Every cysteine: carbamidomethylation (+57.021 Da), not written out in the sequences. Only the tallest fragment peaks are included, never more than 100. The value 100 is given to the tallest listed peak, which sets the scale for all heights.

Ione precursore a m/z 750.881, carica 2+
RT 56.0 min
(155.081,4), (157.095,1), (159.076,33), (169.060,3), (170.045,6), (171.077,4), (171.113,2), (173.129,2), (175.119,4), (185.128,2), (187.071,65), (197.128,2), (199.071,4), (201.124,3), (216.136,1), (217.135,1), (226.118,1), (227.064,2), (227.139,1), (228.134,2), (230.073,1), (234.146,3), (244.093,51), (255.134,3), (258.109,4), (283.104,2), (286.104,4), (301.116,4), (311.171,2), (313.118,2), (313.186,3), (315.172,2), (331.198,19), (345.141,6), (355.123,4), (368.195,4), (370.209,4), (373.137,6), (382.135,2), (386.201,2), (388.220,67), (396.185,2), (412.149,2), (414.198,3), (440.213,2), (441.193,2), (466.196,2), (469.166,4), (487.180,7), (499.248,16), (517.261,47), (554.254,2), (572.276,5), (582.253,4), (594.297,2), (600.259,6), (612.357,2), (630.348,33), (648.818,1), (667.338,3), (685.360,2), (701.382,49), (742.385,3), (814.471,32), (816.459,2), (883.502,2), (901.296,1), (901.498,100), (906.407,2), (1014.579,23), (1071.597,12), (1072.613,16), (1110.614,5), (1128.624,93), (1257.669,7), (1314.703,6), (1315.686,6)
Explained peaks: 155.081 (int GP), 159.076 (a2), 169.060 (b2-H2O), 171.113 (int GL), 173.129 (int LS-CO), 185.128 (int LA), 187.071 (b2), 201.124 (int LS), 216.136 (y2-H2O), 228.134 (int GGL), 234.146 (y2), 244.093 (b3), 258.109 (int AGE), 301.116 (int GEGG), 313.186 (y3-H2O), 331.198 (y3), 345.141 (a4), 355.123 (b4-H2O), 370.209 (y4-H2O), 373.137 (b4), 388.220 (y4), 412.149 (b5-H2O), 469.166 (b6-H2O), 487.180 (b6), 499.248 (y5-H2O), 517.261 (y5), 582.253 (b7-H2O), 600.259 (b7), 630.348 (y6), 701.382 (y7), 814.471 (y8), 883.502 (y9-H2O), 901.498 (y9), 1014.579 (y10), 1071.597 (y11), 1110.614 (y12-H2O), 1128.624 (y12), 1257.669 (y13), 1314.703 (y14)
Best hit: DAGEGGLSLAIEGPSK
Confidence: 99%
Next best: none found
Formula: C63H105N17O25; Backbone bonds with an ion: 13 of 15; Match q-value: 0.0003; From protein: Filamin-A (FLNA, P21333); Residues: 1892-1907; Precursor neutral mass: 1499.747 Da; Order not fixed by the main ion series: D1-A2, S15-K16

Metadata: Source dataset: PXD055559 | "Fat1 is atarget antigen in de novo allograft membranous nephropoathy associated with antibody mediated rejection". Sample organism: Homo sapiens. Recorded for this sample: material: kidney allograft glomeruli (laser-microdissected, FFPE). Enzyme: trypsin. Instrument | Q Exactive.